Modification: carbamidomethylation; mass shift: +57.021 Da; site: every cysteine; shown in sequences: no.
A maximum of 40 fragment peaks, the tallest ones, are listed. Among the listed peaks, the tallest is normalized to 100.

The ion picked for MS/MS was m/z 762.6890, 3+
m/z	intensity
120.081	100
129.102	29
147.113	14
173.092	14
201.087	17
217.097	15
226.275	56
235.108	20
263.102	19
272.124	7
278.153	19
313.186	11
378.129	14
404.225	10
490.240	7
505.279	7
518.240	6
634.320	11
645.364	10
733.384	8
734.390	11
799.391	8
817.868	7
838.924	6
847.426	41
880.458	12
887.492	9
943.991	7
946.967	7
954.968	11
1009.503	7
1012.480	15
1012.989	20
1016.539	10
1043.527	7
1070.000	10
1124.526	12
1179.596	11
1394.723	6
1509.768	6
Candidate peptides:
  FDDTNPSKEKDEFVENIMK 99%
PTMs: none
Molecular formula: C99H152N24O36S
Intensity explained: 64%
Cleavages seen: 13 of 18
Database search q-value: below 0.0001
Source protein: glutamate--tRNA ligase (CHLRE_11g467547v5, A8JF35)
Location: 272-290
Protein's organism: Chlamydomonas reinhardtii
Precursor neutral mass: 2285.045 Da
Order not shown by the fragments: T4-N5, P6-S7, K8-K10, N16-I17
Fragment matches: [(120.081, "immonium F"), (847.426, "y14++"), (129.102, "y1-H2O"), (235.108, "a2"), (1012.989, "y17++ isotope"), (263.102, "b2"), (278.153, "y2"), (1012.480, "y17++"), (378.129, "b3"), (147.113, "y1"), (1124.526, "y9"), (880.458, "y7"), (634.320, "y5"), (313.186, "internal PSK"), (954.968, "y16++"), (1070.000, "y18++"), (733.384, "y6"), (817.868, "b14-H2O++"), (1009.503, "y8"), (505.279, "y4"), (1509.768, "y12")]

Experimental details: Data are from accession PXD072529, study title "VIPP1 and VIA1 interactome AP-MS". The study's record names Synechocystis sp. PCC 6803 and Chlamydomonas reinhardtii. Sample conditions: extract: co-immunoprecipitation eluate, in-gel trypsin digest. Digestion: trypsin. Spectra were acquired by HCD fragmentation.